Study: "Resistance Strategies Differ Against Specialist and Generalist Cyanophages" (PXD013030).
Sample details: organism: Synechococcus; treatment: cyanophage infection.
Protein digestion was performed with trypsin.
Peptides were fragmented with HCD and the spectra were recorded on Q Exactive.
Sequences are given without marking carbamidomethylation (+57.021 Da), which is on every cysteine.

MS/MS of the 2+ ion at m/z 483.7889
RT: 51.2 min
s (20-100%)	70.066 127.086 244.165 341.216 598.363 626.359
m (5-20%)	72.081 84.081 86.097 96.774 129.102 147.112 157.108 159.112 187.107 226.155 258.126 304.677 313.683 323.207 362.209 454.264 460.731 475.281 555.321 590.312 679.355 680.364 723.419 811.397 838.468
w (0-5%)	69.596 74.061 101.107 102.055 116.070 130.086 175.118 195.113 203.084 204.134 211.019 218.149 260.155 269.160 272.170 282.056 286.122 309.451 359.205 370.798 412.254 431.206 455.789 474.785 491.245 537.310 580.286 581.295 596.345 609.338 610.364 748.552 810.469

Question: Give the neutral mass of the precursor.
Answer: The expression (m/z − 1.00728) × 2 evaluates to 965.563 Da.

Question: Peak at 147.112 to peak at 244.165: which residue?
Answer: A difference of 97.053 is observed; it matches proline (P), residue mass 97.053.

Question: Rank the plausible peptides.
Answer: RPITSAPPK
Assignment confidence: 0.99

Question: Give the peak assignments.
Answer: b6 at 626.36, imm. P at 70.07, y3 at 341.22, a6 at 598.36, y2 at 244.17, imm. K-NH3 at 84.08, b6-H2O 2+ at 304.68, b7 2+ at 362.21, b6 2+ at 313.68, y1-H2O at 129.10, y3-H2O at 323.21, y2-H2O at 226.16, b5 at 555.32, y1 at 147.11, imm. L/I at 86.10, b6-NH3 at 609.34, y8 at 810.47, b5-H2O at 537.31, y4 at 412.25, parent-H2O 2+ at 474.79, b5-H2O 2+ at 269.16, imm. K at 101.11, imm. T at 74.06, y1-NH3 at 130.09, internal PP at 195.11

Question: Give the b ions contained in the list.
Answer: b5, b6 and b7.

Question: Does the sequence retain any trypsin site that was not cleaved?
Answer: No missed cleavages.

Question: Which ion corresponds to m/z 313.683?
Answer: At m/z 313.683: b6 2+, corresponding to the first 6 residues (RPITSA), charge 2+.

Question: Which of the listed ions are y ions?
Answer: y1, y2, y3, y4 and y8.